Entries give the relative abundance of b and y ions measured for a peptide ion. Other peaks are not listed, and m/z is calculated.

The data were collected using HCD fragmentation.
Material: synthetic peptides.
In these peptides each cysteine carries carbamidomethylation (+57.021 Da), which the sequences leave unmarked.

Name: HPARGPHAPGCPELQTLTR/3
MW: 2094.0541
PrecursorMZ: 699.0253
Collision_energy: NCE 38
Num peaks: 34
175.119 21 y1
235.119 30 b2
260.143 1 b5++
276.167 6 y2
308.669 12 b6++
377.199 30 b7++
389.251 5 y3
412.717 23 b8++
462.257 4 b4
479.272 11 y8++
489.754 2 b10++
490.298 13 y4
519.279 5 b5
559.287 5 y9++
569.770 2 b11++
616.331 23 b6
618.357 17 y5
636.324 6 y11++
682.817 2 b13++
731.441 37 y6
753.390 15 b7
803.389 1 b15++
824.427 32 b8
860.484 18 y7
895.460 2 y16++
910.455 7 b17++
930.979 11 y17++
957.536 100 y8
978.502 2 b10
979.505 95 y18++
1117.567 8 y9
1174.589 21 y10
1271.641 46 y11
1342.678 6 y12

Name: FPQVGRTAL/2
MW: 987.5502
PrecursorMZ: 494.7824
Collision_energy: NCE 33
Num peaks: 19
132.102 4 y1
203.139 1 y2
245.128 9 b2
304.187 1 y3
343.193 1 b6++
372.722 2 y7++
373.187 5 b3
393.716 1 b7++
421.248 100 y8++
429.235 1 b8++
460.288 1 y4
472.255 2 b4
517.309 35 y5
616.378 60 y6
685.378 1 b6
744.436 57 y7
786.426 1 b7
841.489 14 y8
857.463 1 b8

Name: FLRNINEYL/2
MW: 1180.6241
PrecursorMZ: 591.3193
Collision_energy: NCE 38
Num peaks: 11
132.102 25 y1
261.160 6 b2
295.165 18 y2
417.261 16 b3
444.240 6 b7++
531.304 26 b4
644.388 21 b5
758.431 63 b6
887.473 100 b7
921.479 8 y7
1050.537 5 b8

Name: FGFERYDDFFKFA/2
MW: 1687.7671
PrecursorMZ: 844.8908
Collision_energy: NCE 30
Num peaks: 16
237.123 24 y2
365.218 32 y3
512.287 4 y4
515.717 6 b8++
589.251 5 b9++
637.309 6 b5
659.355 5 y5
662.785 3 b10++
726.833 6 b11++
800.367 59 b12++
800.373 59 b6
915.400 16 b7
1030.427 67 b8
1177.495 60 b9
1324.563 100 b10
1452.658 16 b11

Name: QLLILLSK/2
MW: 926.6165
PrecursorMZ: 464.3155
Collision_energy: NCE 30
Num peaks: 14
147.113 22 y1
234.145 68 y2
242.150 13 b2
287.202 1 y5++
343.744 5 y6++
347.229 41 y3
355.234 6 b3
460.313 100 y4
468.318 2 b4
573.397 59 y5
581.402 1 b5
686.481 68 y6
781.518 2 b7
799.565 8 y7

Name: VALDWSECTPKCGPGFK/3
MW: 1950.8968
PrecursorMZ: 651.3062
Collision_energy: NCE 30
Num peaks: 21
147.113 33 y1
171.113 100 b2
284.197 16 b3
294.181 5 y2
399.224 14 b4
448.255 5 y4
496.255 5 y9++
505.277 17 y5
576.270 12 y10++
585.303 9 b5
640.792 28 y11++
665.308 13 y6
684.308 81 y12++
777.347 86 y13++
793.403 14 y7
834.861 99 y14++
890.455 37 y8
891.403 98 y15++
926.921 43 y16++
991.503 15 y9
1151.534 10 y10

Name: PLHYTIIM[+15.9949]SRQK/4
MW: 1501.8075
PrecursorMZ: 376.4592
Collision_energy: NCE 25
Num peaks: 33
147.113 57 y1
174.605 23 b3++
211.144 4 b2
256.137 7 b4++
259.656 2 y4++
275.171 4 y2
297.841 2 y7+++
306.661 42 b5++
331.523 3 y8+++
333.174 19 y5++
348.203 87 b3
363.203 13 b6++
385.878 11 y9+++
389.716 100 y6++
419.745 6 b7++
431.272 3 y3
431.564 42 y10+++
446.258 97 y7++
452.908 7 b11+++
469.259 61 y11+++
493.262 7 b8++
496.781 88 y8++
511.266 15 b4
518.305 30 y4
578.313 36 y9++
612.314 25 b5
614.829 3 b10++
646.843 8 y10++
665.340 44 y5
725.398 17 b6
778.424 24 y6
838.482 2 b7
891.508 4 y7

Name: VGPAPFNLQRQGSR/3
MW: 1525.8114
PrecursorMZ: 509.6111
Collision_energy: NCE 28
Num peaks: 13
157.097 3 b2
175.119 1 y1
254.150 3 b3
325.187 2 b4
366.199 1 y6++
422.741 1 y7++
447.231 1 y4
479.762 2 y8++
553.297 3 y9++
601.823 100 y10++
637.342 20 y11++
685.868 26 y12++
714.379 39 y13++

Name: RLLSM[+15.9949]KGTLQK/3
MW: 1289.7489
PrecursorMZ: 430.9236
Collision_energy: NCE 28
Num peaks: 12
147.113 63 y1
270.192 9 b2
275.171 9 y2
337.713 4 y6++
383.277 19 b3
470.309 20 b4
489.303 8 y4
508.800 8 b9++
546.325 100 y5
572.829 6 b10++
617.344 20 b5
674.420 16 y6

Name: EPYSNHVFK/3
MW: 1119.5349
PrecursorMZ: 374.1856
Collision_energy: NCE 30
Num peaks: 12
147.113 73 y1
265.658 19 y4++
294.181 55 y2
322.679 23 y5++
366.195 100 y6++
393.250 28 y3
447.727 33 y7++
496.253 2 y8++
530.309 34 y4
644.352 24 y5
731.383 64 y6
894.447 3 y7

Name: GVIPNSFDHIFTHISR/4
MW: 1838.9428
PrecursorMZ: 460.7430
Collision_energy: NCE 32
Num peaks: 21
157.097 29 b2
175.119 16 y1
256.651 18 y4++
262.151 17 y2
270.181 9 b3
307.174 5 y5++
375.235 34 y3
437.251 8 y7++
453.898 7 y11+++
505.780 28 y8++
512.294 33 y4
524.264 47 y13+++
563.294 19 y9++
613.342 41 y5
636.828 18 y10++
680.344 44 y11++
737.365 57 y12++
760.410 100 y6
785.892 19 y13++
873.494 32 y7
1010.553 8 y8